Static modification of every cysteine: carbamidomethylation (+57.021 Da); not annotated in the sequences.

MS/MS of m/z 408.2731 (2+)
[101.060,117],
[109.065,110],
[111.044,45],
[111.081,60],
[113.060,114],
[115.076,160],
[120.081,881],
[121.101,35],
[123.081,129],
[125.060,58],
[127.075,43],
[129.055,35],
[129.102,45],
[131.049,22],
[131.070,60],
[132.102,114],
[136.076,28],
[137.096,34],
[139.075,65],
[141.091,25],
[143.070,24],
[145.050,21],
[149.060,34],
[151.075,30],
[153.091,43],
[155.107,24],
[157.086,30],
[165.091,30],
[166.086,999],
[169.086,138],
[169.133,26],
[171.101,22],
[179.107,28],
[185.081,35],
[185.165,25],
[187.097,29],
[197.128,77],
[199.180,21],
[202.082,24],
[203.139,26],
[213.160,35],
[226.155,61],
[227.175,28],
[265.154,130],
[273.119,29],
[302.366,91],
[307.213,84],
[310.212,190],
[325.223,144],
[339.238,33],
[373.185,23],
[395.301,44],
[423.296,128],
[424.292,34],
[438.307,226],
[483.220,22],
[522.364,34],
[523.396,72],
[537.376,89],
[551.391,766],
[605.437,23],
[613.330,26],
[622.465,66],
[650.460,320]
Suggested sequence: KPVLIVF
Estimated confidence: low
Not ruled out: KPVILVF - low
Peaks accounted for (first sequence): y1 = 166.086, y2 = 265.154, b2 = 226.155, b3 = 325.223, b4 = 438.307, b5 = 551.391, b6 = 650.460, b3-H2O = 307.213, a5 = 523.396, a6 = 622.465, internal PV-CO = 169.133, internal VL-CO = 185.165, internal PV = 197.128, internal LI-CO = 199.180, internal VL = 213.160, internal LI = 227.175, internal PVL = 310.212, internal PVLI = 423.296, internal PVLIV = 522.364, immonium F = 120.081

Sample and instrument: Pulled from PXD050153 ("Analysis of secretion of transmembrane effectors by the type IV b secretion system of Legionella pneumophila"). The biological material was derived from Legionella pneumophila. The digesting enzyme was trypsin. Acquisition: HCD on Q Exactive.